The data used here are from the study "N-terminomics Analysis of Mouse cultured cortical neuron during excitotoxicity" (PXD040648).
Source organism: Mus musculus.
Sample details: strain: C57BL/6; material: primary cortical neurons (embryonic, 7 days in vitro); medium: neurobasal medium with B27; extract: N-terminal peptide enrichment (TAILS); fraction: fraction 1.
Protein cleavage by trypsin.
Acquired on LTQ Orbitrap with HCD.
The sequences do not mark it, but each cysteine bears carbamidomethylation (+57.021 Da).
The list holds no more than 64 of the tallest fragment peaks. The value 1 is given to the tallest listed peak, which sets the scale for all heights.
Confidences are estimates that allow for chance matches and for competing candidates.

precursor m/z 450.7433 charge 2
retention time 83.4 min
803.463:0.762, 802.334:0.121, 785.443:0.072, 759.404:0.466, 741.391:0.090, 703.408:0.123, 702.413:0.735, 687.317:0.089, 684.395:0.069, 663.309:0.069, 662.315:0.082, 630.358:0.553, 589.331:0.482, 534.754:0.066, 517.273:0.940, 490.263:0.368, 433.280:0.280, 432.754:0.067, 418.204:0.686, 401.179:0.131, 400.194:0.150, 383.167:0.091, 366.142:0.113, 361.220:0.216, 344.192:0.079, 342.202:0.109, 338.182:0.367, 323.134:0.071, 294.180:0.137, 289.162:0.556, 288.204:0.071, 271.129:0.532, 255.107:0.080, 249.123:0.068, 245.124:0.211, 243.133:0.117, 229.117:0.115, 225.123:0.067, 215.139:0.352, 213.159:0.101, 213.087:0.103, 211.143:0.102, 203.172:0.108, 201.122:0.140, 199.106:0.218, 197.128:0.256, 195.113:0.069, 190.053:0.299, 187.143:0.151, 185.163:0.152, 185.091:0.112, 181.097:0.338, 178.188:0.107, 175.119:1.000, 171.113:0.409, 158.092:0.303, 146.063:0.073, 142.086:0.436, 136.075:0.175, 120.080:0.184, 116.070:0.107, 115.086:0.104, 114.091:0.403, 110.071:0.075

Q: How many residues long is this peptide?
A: Residue count: 7.

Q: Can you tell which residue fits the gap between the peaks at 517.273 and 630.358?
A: The gap is 113.085, which matches leucine or isoleucine (L/I), residue mass 113.084.

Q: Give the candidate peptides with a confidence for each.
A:
1. [Acetyl]-VELVENR | 0.99

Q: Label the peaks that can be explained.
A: 114.091 is a1 | 142.086 is b1 | 158.092 is y1-17 | 175.119 is y1 | 185.163 is int(LV-28) | 201.122 is int(VE-28) | 213.159 is int(LV) | 229.117 is int(VE) | 243.133 is a2 | 271.129 is b2 | 289.162 is y2 | 342.202 is int(ELV) | 400.194 is y3-18 | 401.179 is y3-17 | 418.204 is y3 | 517.273 is y4 | 630.358 is y5 | 741.391 is y6-18 | 759.404 is y6